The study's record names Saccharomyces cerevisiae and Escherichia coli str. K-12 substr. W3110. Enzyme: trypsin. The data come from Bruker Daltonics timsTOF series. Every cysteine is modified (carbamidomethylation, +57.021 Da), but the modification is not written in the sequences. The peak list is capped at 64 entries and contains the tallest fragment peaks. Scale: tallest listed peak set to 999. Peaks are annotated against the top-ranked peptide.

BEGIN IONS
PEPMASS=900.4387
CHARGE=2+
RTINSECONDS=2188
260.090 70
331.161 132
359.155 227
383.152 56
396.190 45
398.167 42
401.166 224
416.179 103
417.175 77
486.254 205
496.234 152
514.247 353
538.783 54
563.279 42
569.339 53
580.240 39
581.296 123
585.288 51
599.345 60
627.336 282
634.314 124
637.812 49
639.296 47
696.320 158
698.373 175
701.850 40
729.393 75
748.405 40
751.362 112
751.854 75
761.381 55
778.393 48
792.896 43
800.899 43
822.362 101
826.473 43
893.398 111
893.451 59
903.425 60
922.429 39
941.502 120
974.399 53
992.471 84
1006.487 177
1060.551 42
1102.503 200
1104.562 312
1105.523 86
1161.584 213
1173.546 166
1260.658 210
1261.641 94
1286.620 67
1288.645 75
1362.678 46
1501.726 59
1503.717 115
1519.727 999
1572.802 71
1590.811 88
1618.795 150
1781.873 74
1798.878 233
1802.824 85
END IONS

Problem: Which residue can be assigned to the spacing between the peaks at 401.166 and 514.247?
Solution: Observed 113.081, residue mass 113.084, matched to leucine or isoleucine (L/I).

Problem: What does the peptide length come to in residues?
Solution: Residues: 17.

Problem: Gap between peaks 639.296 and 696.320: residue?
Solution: They sit 57.024 apart, and that matches glycine (G) (residue mass 57.021).

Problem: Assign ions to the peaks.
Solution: y6 (639.30) | y7 (696.32) | y9 (974.40) | y10 (1102.50) | y11 (1173.55) | y12 (1286.62) | b4 (401.17) | b5 (514.25) | b6 (627.34) | b7 (698.37) | b8 (826.47) | b9 (941.50) | b10 (1104.56) | b11 (1161.58) | b11++ (581.30) | b12 (1260.66) | b15 (1519.73) | b16 (1618.80) | b4-H2O (383.15) | b5-H2O (496.23) | b15-H2O (1501.73) | b15-H2O++ (751.36) | b15-NH3++ (751.85) | b16-H2O++ (800.90) | a5 (486.25) | a6 (599.35) | a16 (1590.81) | int GSD (260.09) | int VGSD (359.16)

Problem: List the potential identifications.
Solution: EAAEILAKDYGVGSDVY, 99%

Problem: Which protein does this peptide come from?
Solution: Pyruvate dehydrogenase E1 component (aceE, P0AFG9, Escherichia coli), residues 741 to 757.

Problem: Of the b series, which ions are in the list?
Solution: b4, b5, b6, b7, b8, b9, b10, b11, b12, b15 and b16.

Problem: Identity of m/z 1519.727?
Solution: The peak at m/z 1519.727 is b15: the first 15 residues (EAAEILAKDYGVGSD), charge 1+.